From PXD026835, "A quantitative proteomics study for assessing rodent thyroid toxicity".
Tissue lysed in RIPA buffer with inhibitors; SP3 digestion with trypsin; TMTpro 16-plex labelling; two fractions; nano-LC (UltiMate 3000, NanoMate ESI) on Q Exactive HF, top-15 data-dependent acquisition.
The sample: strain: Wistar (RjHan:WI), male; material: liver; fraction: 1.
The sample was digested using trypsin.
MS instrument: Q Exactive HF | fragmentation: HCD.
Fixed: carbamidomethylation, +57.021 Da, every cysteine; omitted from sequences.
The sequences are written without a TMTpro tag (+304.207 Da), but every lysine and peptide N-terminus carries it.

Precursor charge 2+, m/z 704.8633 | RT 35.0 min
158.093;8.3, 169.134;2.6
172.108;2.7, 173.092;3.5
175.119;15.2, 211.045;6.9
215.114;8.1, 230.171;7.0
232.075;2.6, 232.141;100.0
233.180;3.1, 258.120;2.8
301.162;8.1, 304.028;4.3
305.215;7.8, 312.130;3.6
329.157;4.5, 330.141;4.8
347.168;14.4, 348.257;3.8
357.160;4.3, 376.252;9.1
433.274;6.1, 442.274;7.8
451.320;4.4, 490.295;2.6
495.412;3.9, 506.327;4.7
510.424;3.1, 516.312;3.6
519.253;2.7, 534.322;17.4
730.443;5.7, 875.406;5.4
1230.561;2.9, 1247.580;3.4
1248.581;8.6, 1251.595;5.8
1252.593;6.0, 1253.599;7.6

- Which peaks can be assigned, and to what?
  158.093 -> y1-NH3, 173.092 -> int AT, 175.119 -> y1, 215.114 -> y2-NH3, 232.075 -> int CA, 232.141 -> y2, 305.215 -> intact tag, 329.157 -> y3-H2O, 330.141 -> y3-NH3, 347.168 -> y3, 348.257 -> a1, 357.160 -> int PVC, 376.252 -> b1, 433.274 -> b2, 506.327 -> a3, 516.312 -> b3-H2O, 519.253 -> y5, 534.322 -> b3, 730.443 -> b5, 875.406 -> y8

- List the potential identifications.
  AGTPVCATN[Deamidated]GR (confidence 0.99)

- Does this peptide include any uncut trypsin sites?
  The peptide contains none.

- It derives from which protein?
  Complement factor I (Cfi, Q9WUW3), residues 73 to 83.